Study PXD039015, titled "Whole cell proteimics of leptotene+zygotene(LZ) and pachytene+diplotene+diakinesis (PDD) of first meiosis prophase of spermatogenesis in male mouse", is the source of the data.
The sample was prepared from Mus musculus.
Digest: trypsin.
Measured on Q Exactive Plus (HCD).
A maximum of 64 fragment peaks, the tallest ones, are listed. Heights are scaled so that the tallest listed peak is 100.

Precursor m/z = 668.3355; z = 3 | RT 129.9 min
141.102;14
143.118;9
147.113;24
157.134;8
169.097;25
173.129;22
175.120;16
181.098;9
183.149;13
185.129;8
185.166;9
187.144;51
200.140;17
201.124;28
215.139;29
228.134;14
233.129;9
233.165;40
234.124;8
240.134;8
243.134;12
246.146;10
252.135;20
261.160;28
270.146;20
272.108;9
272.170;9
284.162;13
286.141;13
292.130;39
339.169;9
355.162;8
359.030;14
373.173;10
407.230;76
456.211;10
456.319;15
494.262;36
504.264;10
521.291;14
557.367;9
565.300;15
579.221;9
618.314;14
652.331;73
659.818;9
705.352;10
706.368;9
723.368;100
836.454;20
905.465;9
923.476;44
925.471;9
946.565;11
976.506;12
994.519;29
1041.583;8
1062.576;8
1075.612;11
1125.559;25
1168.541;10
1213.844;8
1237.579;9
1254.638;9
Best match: GDISTLYQMASLASASPYK
Confidence: 0.99
Formula: C88H139N21O30S
Theoretical neutral mass: 2001.9717 Da
Intensity explained: 59%
Backbone bonds with an ion: 12 of 18
Protein: Meiosis 1 arrest protein (M1ap, Q9Z0E1)
Protein's organism: Mus musculus
Precursor neutral mass: 2001.985 Da
Peaks accounted for: {"147.113": "y1", "157.134": "LA-CO internal", "173.129": "IS-CO internal", "185.129": "LA internal", "187.144": "TL-CO internal", "201.124": "IS internal", "215.139": "TL internal", "286.141": "b3", "292.130": "YQ internal", "355.162": "b4-H2O", "373.173": "b4", "407.230": "y3", "456.211": "b5-H2O", "494.262": "y4", "565.300": "y5", "618.314": "y12-H2O^2", "652.331": "y6", "705.352": "y7-H2O", "723.368": "y7", "836.454": "y8", "905.465": "y9-H2O", "923.476": "y9", "976.506": "y10-H2O", "994.519": "y10", "1125.559": "y11"}